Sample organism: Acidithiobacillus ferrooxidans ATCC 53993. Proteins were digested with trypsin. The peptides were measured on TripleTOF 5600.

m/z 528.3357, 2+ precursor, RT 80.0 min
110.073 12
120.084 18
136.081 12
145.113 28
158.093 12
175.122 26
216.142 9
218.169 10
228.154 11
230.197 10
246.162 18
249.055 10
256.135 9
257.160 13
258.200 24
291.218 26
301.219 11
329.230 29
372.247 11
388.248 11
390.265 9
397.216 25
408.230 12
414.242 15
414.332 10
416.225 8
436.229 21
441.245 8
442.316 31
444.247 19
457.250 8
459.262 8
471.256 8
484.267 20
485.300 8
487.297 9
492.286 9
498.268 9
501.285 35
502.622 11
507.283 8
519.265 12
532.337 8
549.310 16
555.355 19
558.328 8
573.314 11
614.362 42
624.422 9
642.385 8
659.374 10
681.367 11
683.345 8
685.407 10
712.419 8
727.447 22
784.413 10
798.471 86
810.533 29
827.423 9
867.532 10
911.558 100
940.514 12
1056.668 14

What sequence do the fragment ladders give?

The precursor ion (m/z 528.3357, charge 2+) has a neutral mass of 1054.657 Da.

The y-ion series, read from the C-terminus, with a start of 19.018 (water plus a proton):
y1 175.122: +156.104 = R
y? 414.242: +239.120 = a gap, left open
y? 501.285: +87.043 = S
y? 614.362: +113.077 = L/I
y? 727.447: +113.085 = L/I
y? 798.471: +71.024 = A
Remaining mass between the last y ion and MH+: 257.19 = L/I with the terminal +144.10

From a start of one proton (1.007), the b ions read from the N-terminal end:
b2 329.230: +328.223 = possibly A + L/I, after taking off the terminal +144.10
b3 442.316: +113.086 = L/I
b? 810.533: +368.217 = a gap, left open
End of the b ladder to MH+ - H2O: 227.12 = possibly A + R, or L/I + N, or Q + V

Between the cleavages of b 810.533 and y 414.242, by the precursor mass: 168.10 = possibly A + P
Between the cleavages of b 810.533 and y 175.122, by the precursor mass: 71.02 = A

Combined: (+144.10)-LALLS(168.10 Da)AR. These steps give only the mass of each gap. Each L may be isoleucine.

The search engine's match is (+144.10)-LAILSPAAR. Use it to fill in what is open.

PA accounts for the 168.10 gap (calc. 168.090).
Total: 1054.662 Da calculated, 1054.657 Da from the precursor.

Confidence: high
Peak annotations:
ion	m/z
y1	175.122
y4	414.242
y5	501.285
y6	614.362
y7	727.447
y8	798.471
b2	329.230
b3	442.316
b7	810.533
y1-NH3	158.093
y4-NH3	397.216
b5-H2O	624.422
a1	230.197